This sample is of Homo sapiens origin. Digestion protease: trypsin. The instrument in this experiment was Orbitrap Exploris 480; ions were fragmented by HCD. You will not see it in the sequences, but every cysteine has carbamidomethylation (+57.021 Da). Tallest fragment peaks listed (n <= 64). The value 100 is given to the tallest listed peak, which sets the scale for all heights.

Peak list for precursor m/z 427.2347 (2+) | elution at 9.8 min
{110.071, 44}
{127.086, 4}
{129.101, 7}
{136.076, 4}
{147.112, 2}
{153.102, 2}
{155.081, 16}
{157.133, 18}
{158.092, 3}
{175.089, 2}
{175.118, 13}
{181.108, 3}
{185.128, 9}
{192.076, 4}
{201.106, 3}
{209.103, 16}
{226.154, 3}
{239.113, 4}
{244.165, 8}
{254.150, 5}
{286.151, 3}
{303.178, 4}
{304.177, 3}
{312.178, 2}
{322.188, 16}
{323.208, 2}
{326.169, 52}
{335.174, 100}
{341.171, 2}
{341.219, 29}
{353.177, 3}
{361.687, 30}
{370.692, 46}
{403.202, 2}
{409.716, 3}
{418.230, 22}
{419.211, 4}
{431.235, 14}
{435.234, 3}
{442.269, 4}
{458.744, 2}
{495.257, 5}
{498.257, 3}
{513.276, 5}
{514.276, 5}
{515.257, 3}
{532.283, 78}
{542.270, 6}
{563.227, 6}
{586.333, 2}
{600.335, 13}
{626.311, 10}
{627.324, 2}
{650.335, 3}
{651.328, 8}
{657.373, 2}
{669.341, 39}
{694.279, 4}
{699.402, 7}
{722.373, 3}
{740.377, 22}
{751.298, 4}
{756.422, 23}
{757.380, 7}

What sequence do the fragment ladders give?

Precursor at m/z 427.2347 and 2+, hence neutral mass 852.455 Da.

The y-ion series, read from the C-terminus, with a start of 19.018 (water plus a proton):
y1 175.118: +156.100 = R
y2 303.178: +128.060 = Q
y3 431.235: +128.057 = Q
y4 532.283: +101.048 = T
y5 669.341: +137.058 = H
y6 740.377: +71.036 = A
How far from the last y ion to MH+? 113.09 = L/I

In the b series, reading runs from the N-terminus and begins at a proton (1.007):
b2 185.128: +184.121 = a mass that would fit A + L/I
b3 322.188: +137.060 = H

IAHTQQR matches; calculated mass 852.457 Da. The steps do not tell L from I, so the letters chosen there are not shown by the ladders.

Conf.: 99%
Labelled peaks: 110.071 is imm(H) | 157.133 is a2 | 158.092 is y1-NH3 | 175.118 is y1 | 181.108 is internal-AH-CO | 185.128 is b2 | 209.103 is internal-AH | 239.113 is internal-HT | 286.151 is y2-NH3 | 303.178 is y2 | 304.177 is b3-H2O | 322.188 is b3 | 326.169 is y5-H2O²⁺ | 335.174 is y5²⁺ | 361.687 is y6-H2O²⁺ | 370.692 is y6²⁺ | 418.230 is prec-H2O²⁺ | 431.235 is y3 | 514.276 is y4-H2O | 515.257 is y4-NH3 | 532.283 is y4 | 651.328 is y5-H2O | 669.341 is y5 | 722.373 is y6-H2O | 740.377 is y6